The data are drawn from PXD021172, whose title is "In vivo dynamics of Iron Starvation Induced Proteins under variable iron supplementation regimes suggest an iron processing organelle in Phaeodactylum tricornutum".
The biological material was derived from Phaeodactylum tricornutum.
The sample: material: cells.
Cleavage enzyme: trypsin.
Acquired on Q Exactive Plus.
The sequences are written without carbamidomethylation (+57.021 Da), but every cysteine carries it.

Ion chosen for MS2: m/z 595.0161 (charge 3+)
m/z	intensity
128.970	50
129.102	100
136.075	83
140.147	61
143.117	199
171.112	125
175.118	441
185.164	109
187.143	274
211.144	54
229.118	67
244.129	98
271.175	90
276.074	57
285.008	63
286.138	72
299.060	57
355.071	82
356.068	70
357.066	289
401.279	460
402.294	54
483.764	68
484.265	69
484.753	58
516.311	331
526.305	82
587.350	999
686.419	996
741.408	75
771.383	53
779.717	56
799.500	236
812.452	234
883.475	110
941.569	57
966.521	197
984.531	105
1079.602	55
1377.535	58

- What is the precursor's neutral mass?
  The value is 1782.026 Da, the product of (m/z − 1.00728) and 3.

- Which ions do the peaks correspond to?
  a2 143.117
b2 171.112
y1 175.118
int. LD 229.118
int. DK 244.129
y2-NH3 271.175
int. GLD 286.138
b10-H2O^2 483.764
b10-H2O^2+i 484.265
y4 516.311
y5 587.350
y6 686.419
b7 741.408
y7 799.500
b8 812.452
b9 883.475
b10-H2O 966.521
b10 984.531
b11-H2O 1079.602

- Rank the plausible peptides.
  IGLDKDVAATLVADLIR
Certainty: very high, 99%
Alternative assignments: none in contention